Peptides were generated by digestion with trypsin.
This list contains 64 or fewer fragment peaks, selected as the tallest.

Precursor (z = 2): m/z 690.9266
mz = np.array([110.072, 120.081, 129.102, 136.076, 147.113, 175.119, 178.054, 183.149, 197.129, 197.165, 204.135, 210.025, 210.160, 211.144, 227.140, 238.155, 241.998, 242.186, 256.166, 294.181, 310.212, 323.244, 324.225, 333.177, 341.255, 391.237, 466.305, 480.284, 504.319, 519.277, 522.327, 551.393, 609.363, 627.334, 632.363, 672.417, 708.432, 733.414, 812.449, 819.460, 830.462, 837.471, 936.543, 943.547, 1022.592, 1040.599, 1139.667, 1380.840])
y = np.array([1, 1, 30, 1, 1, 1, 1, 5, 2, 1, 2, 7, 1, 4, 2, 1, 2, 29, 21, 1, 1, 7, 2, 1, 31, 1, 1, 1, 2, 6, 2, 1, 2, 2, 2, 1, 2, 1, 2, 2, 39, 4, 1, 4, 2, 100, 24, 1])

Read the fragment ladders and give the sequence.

The precursor has m/z 690.9266 and charge 2+, which gives a neutral mass of 1379.839 Da.

y ladder, read from the C-terminal end, beginning with water plus a proton (19.018):
y1 147.113: +128.095 = K
y2 204.135: +57.022 = G
y3 333.177: +129.042 = E
y5 519.277: +186.100 = a gap that fits S + V (order open)
y6 632.363: +113.086 = L/I
y7 733.414: +101.051 = T
y8 830.462: +97.048 = P
y9 943.547: +113.085 = L/I
y10 1040.599: +97.052 = P
y11 1139.667: +99.068 = V
Subtracting the last y ion from MH+: 241.18 = a gap that fits K + L/I (order open)

Starting from a proton (1.007), the b series reads from the N-terminus:
b2 242.186: +241.179 = a gap that fits K + L/I (order open)
b3 341.255: +99.069 = V
b5 551.393: +210.138 = a gap that fits L/I + P (order open)

Sequence with mass gaps: [241.179]VPLPTL[186.100]EGK. Read L as L or I.

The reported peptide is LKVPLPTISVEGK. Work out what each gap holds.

The gap of 241.179 is LK, calculated 241.179.
The gap of 186.100 is SV, calculated 186.100.
Calculated mass 1379.839 Da; observed 1379.839 Da.

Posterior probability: 99%
Interpreted peaks:
129.102 y1-H2O
147.113 y1
183.149 int(PL-CO)
197.129 int(VP)
204.135 y2
211.144 int(PL)
242.186 b2
310.212 int(VPL)
323.244 b3-H2O
324.225 b3-NH3
333.177 y3
341.255 b3
466.305 b9-H2O(2+)
519.277 y5
522.327 int(PLPTI)
551.393 b5
609.363 b12-NH3(2+)
627.334 int(PTISVE)
632.363 y6
733.414 y7
812.449 y8-H2O
830.462 y8
943.547 y9
1022.592 y10-H2O
1040.599 y10
1139.667 y11
1380.840 p